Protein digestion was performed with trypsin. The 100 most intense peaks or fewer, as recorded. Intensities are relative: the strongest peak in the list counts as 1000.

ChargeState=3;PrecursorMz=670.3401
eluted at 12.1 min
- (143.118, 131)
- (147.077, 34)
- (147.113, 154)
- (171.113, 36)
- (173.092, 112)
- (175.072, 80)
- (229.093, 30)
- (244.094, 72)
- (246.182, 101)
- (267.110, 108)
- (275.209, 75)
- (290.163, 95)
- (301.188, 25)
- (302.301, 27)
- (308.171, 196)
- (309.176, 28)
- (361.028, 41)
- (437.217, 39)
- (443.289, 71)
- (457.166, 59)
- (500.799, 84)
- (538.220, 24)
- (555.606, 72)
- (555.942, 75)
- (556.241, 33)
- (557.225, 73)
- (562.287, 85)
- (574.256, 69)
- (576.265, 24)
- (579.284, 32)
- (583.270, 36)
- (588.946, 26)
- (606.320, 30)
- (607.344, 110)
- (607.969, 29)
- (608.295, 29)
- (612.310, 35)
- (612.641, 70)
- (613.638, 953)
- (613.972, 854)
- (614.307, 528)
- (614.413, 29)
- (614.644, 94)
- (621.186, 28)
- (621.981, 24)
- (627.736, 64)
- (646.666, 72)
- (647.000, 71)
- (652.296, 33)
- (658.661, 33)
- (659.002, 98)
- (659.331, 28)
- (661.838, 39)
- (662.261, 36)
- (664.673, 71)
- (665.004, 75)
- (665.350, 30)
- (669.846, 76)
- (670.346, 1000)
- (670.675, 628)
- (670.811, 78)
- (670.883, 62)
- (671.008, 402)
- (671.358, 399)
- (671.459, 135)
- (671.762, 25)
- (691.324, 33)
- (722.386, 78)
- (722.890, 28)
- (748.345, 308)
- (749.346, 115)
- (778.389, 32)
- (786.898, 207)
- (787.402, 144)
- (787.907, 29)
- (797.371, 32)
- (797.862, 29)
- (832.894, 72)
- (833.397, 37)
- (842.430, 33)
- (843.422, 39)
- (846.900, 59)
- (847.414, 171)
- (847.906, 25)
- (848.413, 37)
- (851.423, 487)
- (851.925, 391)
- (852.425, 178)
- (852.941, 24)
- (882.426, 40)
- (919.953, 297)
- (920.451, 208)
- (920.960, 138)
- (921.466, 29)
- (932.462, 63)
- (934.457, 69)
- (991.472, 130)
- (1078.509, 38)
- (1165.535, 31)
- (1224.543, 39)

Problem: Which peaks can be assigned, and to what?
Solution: 147.113 = y1; 246.182 = y2; 301.188 = y5++; 443.289 = y7++; 500.799 = y8++; 665.350 = y11++; 722.386 = y12++; 786.898 = y13++; 851.423 = y14++; 919.953 = y15++; 613.638 = y15+++; 646.666 = y16+++; 171.113 = b2; 308.171 = b3; 437.217 = b4; 832.894 = b14++; 882.426 = b15++; 778.389 = y13-NH3++; 842.430 = y14-H2O++; 290.163 = b3-H2O; 143.118 = a2; 664.673 = parent-NH3+++; 309.176 = b3 M+1; 613.972 = y15+++ M+1; 614.307 = y15+++ M+2; 614.644 = y15+++ M+3; 647.000 = y16+++ M+1; 665.004 = parent-NH3+++ M+1; 722.890 = y12++ M+1; 787.402 = y13++ M+1; 787.907 = y13++ M+2; 833.397 = b14++ M+1; 851.925 = y14++ M+1; 852.425 = y14++ M+2; 920.451 = y15++ M+1; 920.960 = y15++ M+2; 921.466 = y15++ M+3

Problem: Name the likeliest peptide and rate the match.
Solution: AVHEENAEEDRKQQVVK
How sure: near certain, 99%